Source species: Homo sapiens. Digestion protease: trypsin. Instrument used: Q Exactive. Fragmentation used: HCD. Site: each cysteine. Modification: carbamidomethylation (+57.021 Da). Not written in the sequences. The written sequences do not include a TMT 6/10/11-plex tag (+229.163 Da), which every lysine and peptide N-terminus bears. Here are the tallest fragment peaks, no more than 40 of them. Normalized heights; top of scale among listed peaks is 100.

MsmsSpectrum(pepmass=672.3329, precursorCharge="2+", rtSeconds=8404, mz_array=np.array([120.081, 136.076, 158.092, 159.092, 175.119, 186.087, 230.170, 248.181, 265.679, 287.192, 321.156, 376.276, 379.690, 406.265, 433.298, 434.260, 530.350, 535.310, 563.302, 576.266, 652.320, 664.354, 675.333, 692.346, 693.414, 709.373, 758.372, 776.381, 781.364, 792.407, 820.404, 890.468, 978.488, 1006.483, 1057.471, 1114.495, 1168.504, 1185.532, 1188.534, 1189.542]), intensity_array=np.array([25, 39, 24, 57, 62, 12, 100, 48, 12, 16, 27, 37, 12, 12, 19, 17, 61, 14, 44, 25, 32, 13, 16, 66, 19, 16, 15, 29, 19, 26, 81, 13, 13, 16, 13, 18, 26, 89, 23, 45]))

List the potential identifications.
GFEEQWYR
Estimated confidence: almost certain
Alternatives: none close

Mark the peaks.
230.170,cleaved tag
820.404,b5
692.346,b4
175.119,y1
159.092,imm. W
563.302,b3
136.076,imm. Y
652.320,y4
321.156,y2-17
792.407,a5
120.081,imm. F
158.092,y1-17
781.364,y5
434.260,b2
1006.483,b6
287.192,b1
535.310,a3
664.354,a4
1057.471,y7
978.488,a6
406.265,a2

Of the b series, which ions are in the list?
b1, b2, b3, b4, b5 and b6.

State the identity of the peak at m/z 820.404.
At m/z 820.404 the ion is b5, which denotes the first 5 residues (GFEEQ), charge 1+.